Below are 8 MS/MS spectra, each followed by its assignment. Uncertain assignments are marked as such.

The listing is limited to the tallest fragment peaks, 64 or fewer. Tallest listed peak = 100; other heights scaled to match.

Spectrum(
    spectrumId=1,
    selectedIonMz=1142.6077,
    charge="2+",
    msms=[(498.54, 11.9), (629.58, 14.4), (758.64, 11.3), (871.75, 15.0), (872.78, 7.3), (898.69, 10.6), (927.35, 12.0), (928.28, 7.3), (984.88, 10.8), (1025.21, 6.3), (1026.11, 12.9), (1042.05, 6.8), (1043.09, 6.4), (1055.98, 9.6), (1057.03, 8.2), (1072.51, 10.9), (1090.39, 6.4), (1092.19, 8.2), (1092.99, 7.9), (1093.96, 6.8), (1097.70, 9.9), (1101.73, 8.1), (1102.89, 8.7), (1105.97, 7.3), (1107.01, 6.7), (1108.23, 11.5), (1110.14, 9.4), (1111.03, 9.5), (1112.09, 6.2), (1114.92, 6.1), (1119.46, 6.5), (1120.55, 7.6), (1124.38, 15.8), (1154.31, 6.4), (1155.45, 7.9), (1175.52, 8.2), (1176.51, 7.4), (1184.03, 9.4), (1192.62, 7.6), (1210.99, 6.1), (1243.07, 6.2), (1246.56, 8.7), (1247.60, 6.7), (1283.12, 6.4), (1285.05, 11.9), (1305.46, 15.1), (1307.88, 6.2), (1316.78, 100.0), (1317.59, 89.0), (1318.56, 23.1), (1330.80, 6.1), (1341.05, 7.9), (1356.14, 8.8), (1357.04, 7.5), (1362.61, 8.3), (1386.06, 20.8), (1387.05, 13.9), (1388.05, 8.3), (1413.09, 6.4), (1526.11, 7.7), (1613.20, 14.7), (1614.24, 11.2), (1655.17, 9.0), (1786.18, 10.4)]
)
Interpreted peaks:
498.54	y4+ or b5-NH3+
629.58	y5+
758.64	y6+
871.75	y7+
872.78	y7+ 13C
898.69	b9+
984.88	y8+
1055.98	y9+
1057.03	y9+ 13C
1184.03	y10+
1285.05	y11+
1386.06	y12+
1387.05	y12+ 13C
1413.09	b14+
1526.11	b15+
1613.20	y14+
1614.24	y14+ 13C
1655.17	b16+
1786.18	b17+
Interpretation: AQGEEGVNITTQALLEMPLLR picked at isotope +1 [99%]
Theoretical neutral mass: 2282.1940 Da
Bonds covered: 10 of 20
Residues the ladder does not order: A1-V7, N8-I9, P18-R21

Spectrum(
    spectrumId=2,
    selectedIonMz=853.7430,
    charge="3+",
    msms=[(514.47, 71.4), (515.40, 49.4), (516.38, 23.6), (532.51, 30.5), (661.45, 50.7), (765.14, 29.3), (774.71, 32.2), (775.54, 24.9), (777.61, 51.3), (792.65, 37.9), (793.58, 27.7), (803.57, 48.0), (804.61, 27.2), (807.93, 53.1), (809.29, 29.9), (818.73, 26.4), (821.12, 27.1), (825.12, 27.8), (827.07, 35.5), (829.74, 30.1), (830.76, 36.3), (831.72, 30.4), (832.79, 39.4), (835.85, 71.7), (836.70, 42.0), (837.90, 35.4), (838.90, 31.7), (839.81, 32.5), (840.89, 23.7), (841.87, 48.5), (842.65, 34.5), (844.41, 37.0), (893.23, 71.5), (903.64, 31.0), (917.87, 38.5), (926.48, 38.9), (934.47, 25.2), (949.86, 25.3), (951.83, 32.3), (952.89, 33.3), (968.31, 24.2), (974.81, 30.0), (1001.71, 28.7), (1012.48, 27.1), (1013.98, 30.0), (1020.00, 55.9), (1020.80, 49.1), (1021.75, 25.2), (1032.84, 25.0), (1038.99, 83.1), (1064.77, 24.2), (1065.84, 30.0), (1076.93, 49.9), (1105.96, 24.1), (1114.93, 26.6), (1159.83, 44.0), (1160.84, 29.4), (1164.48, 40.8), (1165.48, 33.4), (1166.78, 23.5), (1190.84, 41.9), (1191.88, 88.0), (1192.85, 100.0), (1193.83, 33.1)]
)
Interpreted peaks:
532.51	y4+
661.45	y5+
792.65	b17++
809.29	b7+
839.81	y17++
903.64	y7+
934.47	b9-NH3+
1114.93	y22++
1164.48	y23++
Interpretation: MVVSTYQAASGAGAAAM(ox)AELEQQTR picked at isotope +2 [90%]
Theoretical neutral mass: 2556.1948 Da
Bonds covered: 8 of 24
Residues the ladder does not order: M1-V2, S4-Q7, A9-M17, E19-L20, Q22-R25

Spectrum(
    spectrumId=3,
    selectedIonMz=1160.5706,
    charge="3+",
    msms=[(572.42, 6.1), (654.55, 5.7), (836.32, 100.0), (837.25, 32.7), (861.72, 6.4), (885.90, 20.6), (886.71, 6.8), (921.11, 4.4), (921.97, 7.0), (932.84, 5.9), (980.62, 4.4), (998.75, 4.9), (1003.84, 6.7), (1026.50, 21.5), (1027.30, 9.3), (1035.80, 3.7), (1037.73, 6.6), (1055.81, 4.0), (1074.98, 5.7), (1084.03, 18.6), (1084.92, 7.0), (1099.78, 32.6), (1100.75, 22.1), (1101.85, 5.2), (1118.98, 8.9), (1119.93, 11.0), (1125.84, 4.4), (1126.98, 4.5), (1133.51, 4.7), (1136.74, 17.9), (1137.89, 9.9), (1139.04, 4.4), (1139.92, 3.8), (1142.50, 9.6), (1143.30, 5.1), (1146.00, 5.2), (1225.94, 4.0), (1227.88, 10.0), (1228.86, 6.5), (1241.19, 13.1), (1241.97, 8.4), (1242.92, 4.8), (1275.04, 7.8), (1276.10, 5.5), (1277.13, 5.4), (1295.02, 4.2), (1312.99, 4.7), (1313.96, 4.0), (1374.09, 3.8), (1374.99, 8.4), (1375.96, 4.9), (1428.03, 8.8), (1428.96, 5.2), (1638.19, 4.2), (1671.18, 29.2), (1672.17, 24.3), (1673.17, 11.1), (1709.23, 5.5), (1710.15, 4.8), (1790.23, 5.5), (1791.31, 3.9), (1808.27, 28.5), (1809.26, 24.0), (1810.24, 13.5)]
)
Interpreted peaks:
998.75	b9+
1037.73	b10-H2O+
1055.81	b10+
1099.78	y9+
1100.75	y9+ 13C
1119.93	y20++
1136.74	b11-H2O+
1137.89	b11-H2O+ 13C
1241.19	y23++
1295.02	b13-H2O+
1312.99	b13+
1313.96	b13+ 13C
1428.03	b14+
1428.96	b14+ 13C
1638.19	b16+
1709.23	b17+
1710.15	b17+ 13C
1790.23	b18-H2O+
1791.31	b18-H2O+ 13C
1808.27	b18+
1809.26	b18+ 13C
Interpretation: SLVFTTDYAGVSADPIAVPAQFQ(deam)PYGEIFM(ox)AR picked at isotope +1 [55%] or SLVFTTDYAGVSADPIAVPAQ(deam)FQPYGEIFM(ox)AR picked at isotope +1 [30%]

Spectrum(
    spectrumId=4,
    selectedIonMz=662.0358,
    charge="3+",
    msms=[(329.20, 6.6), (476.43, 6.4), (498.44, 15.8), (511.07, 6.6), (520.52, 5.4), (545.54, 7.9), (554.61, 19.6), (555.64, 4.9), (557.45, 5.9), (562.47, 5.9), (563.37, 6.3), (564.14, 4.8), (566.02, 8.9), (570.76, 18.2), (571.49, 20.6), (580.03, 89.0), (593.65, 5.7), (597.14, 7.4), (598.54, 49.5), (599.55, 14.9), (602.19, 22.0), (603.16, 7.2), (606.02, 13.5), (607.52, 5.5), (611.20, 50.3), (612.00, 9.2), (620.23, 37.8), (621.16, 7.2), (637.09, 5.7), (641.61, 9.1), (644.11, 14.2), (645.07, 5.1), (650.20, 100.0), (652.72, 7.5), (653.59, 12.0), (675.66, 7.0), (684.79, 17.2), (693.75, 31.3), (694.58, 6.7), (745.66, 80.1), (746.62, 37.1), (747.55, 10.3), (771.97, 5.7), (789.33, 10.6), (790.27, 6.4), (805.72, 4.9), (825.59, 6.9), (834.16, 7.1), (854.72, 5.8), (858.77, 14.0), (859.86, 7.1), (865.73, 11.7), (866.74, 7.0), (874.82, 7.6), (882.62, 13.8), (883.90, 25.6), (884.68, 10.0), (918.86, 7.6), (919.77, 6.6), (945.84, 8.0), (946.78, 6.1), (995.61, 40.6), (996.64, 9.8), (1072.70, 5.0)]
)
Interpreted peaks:
476.43	b9++
520.52	b5+
554.61	b11-H2O++
598.54	y6+
599.55	y6+ 13C
611.20	b12-H2O++
620.23	b12++
684.79	b13-H2O++
693.75	b13++
745.66	y7+
746.62	y7+ 13C
789.33	y15++
834.16	b16++
858.77	y8+
859.86	y8+ 13C
883.90	b17++
945.84	y9+
946.78	y9+ 13C
Interpretation: GLHVITQDSSSLFPLAVAK picked at isotope +1 [95%]
Theoretical neutral mass: 1982.0837 Da
Bonds covered: 9 of 18
Residues the ladder does not order: G1-V4, T6-S9, P14-A16, A18-K19

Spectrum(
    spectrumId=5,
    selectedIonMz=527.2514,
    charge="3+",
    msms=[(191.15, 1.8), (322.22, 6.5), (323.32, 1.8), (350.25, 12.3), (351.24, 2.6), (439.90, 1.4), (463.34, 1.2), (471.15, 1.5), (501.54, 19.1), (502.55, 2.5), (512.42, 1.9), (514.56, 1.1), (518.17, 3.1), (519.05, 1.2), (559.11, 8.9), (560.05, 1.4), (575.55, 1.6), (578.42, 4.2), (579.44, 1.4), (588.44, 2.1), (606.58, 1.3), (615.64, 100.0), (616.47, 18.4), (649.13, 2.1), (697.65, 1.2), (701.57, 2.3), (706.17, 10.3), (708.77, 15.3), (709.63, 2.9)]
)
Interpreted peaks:
322.22	a2+
350.25	b2+
501.54	y7++
559.11	y8++
578.42	b4+
579.44	b4+ 13C
588.44	y4+
615.64	y9++
701.57	y5+
708.77	y10++
Interpretation: YWLDYHLYSYR picked at isotope +1 [99%]
Theoretical neutral mass: 1577.7303 Da
Bonds covered: 6 of 10
Residues the ladder does not order: Y5-H6, Y8-R11

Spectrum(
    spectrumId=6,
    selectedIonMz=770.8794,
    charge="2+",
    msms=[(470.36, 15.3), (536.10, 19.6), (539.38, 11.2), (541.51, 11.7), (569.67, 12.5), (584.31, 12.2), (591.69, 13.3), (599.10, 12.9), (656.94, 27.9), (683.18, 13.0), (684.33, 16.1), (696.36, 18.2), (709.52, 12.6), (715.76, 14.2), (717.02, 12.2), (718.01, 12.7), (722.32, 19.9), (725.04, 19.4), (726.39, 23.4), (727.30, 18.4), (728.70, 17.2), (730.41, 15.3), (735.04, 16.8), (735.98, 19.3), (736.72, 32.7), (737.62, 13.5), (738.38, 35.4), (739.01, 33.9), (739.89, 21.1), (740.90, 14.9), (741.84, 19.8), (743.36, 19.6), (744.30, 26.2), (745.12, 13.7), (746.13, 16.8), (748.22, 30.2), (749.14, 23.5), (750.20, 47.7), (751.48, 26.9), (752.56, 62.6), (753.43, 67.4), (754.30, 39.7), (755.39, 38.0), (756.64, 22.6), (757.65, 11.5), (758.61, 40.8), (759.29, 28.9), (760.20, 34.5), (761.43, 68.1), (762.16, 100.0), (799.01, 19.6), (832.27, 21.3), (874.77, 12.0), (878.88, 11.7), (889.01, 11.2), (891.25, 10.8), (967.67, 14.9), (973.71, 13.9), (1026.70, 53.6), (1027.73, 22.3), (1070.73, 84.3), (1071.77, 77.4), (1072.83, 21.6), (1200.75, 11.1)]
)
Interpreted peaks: no ion series assigned
Interpretation: unassigned

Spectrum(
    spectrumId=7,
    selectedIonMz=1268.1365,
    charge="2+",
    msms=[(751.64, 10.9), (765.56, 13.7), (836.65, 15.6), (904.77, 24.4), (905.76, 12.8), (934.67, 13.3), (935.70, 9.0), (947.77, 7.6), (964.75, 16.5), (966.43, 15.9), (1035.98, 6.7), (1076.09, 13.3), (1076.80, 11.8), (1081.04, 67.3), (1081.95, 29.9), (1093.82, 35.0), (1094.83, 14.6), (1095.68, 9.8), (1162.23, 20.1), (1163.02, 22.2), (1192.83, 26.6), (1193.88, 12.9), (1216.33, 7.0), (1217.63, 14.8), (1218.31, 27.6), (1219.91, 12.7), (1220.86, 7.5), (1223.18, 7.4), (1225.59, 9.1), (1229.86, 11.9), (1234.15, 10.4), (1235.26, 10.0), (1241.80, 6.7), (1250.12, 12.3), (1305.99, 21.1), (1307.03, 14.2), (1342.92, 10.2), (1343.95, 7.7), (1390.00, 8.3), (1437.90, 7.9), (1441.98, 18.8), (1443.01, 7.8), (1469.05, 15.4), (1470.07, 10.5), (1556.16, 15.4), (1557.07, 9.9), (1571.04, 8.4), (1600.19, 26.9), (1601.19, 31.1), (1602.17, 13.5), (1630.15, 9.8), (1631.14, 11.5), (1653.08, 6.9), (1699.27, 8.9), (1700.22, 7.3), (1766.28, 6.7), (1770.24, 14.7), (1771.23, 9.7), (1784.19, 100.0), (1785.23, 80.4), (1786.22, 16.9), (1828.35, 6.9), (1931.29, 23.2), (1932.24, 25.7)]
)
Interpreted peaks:
751.64	b6+
765.56	y8+
836.65	y9+
947.77	y10-NH3+
964.75	y10+
966.43	y18++
1076.80	y11-NH3+
1093.82	y11+
1094.83	y11+ 13C
1192.83	y12+
1193.88	y12+ 13C
1218.31	y22++
1229.86	b10+
1305.99	y13+
1307.03	y13+ 13C
1342.92	b11+
1343.95	b11+ 13C
1441.98	b12+
1443.01	b12+ 13C
1469.05	y14+
1470.07	y14+ 13C
1556.16	y15+
1557.07	y15+ 13C
1571.04	b13+
1699.27	b14+
1700.22	b14+ 13C
1766.28	y17-H2O+
1770.24	b15+
1771.23	b15+ 13C
1784.19	y17+
1785.23	y17+ 13C
1931.29	y18+
1932.24	y18+ 13C
Interpretation: VLYEVFPMSYLVEQAGGQAFTGK picked at isotope +1 [98%]
Theoretical neutral mass: 2533.2563 Da
Bonds covered: 11 of 22
Residues the ladder does not order: L2-V5, P7-M8, G16-K23

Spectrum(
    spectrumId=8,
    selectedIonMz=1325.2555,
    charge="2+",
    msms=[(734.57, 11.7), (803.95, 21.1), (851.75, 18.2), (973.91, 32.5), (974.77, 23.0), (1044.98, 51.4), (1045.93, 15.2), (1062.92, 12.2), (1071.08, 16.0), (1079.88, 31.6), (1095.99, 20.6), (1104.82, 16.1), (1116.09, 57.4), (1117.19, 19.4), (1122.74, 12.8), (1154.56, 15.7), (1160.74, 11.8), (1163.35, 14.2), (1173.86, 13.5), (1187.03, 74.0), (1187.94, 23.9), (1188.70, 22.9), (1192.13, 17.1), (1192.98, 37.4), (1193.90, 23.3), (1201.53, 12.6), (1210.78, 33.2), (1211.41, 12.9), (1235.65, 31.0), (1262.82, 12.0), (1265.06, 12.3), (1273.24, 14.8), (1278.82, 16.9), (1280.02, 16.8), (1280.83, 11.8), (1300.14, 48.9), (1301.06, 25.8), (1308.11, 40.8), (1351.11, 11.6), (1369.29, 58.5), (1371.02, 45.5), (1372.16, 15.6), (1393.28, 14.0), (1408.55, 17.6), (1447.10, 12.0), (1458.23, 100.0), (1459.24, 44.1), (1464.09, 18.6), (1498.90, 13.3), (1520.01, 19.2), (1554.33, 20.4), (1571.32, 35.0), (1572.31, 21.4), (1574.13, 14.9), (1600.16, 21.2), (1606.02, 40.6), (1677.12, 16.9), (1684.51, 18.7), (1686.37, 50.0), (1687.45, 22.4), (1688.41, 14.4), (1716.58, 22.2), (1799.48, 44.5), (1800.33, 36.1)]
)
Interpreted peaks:
734.57	b8-H2O+
803.95	y7+
851.75	b9+
973.91	y9+
974.77	y9+ 13C
1044.98	y10+
1045.93	y10+ 13C
1062.92	b11-NH3+
1079.88	b11+
1116.09	y11+
1117.19	y11+ 13C
1187.03	y12+
1187.94	y12+ 13C
1192.98	b12+
1193.90	b12+ 13C
1300.14	y13+
1301.06	y13+ 13C
1351.11	b14+
1371.02	y14+
1372.16	y14+ 13C
1447.10	b15-NH3+
1458.23	y15+
1459.24	y15+ 13C
1464.09	b15+
1554.33	y16-NH3+
1571.32	y16+
1572.31	y16+ 13C
1606.02	b17+
1677.12	b18+
1686.37	y17+
1687.45	y17+ 13C
1799.48	y18+
1800.33	y18+ 13C
Interpretation: PGVAIGEQVLDLSAIAAAGLFTGPLLR [90%]
Theoretical neutral mass: 2648.4901 Da
Bonds covered: 11 of 26
Residues the ladder does not order: P1-V9, G19-L20, F21-R27

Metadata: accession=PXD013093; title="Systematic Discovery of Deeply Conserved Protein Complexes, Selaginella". This one is from Selaginella moellendorffii. Enzymatic digestion was performed using trypsin. Mass spectrometer: Orbitrap Fusion Lumos. Expect fragment mass errors of up to 0.5 m/z.